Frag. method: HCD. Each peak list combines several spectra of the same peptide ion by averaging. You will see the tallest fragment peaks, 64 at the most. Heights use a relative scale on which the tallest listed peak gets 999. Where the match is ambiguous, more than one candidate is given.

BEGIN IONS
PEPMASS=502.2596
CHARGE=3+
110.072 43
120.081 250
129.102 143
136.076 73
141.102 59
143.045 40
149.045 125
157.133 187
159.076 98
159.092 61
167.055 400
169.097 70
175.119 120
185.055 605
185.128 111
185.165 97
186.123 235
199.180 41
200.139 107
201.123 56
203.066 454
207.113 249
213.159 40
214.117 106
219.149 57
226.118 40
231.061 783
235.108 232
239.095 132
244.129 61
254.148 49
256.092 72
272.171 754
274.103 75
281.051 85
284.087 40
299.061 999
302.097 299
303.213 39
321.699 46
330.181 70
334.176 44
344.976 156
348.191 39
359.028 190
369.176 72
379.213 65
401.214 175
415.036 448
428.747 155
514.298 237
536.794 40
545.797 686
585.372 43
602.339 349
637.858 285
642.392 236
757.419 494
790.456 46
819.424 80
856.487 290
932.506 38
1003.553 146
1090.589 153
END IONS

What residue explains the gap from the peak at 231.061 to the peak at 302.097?
The spacing of 71.036 matches alanine (A), whose residue mass is 71.037.

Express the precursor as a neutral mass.
1503.757 Da, the result of (m/z minus 1.00728) times 3.

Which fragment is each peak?
y1+ +R	175.119
y2+ +P	272.171
y3+ +D[Methyl]	401.214
y4+ +I	514.298
y5+ +K	642.392
y5++	321.699
y6+ +D	757.419
y6++	379.213
y7+ +V	856.487
y7++	428.747
y8+ +F	1003.553
y9+ +S	1090.589
y9++	545.797
y10++ +L	602.339
y11++ +A	637.858
b2+ +DD	231.061
b3+ +A	302.097
y9-H2O++	536.794
b3-H2O+	284.087
a2+	203.066
a3+	274.103
internal-AL-CO	157.133
internal-AL	185.128
internal-LS	201.123
internal-SF-CO	207.113
internal-SF	235.108
internal-DK	244.129
internal-LSF-H2O	330.181
internal-SFV	334.176
internal-LSF	348.191
immonium F	120.081

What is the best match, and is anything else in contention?
DDALSFVDKID[Methyl]PR (99%)

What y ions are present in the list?
y1, y2, y3, y4, y5, y6, y7, y8, y9, y10 and y11.

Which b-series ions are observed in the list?
b2 and b3.

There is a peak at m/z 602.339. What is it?
m/z 602.339 is due to y10++, that is, the last 10 residues (LSFVDKIDPR), charge 2+.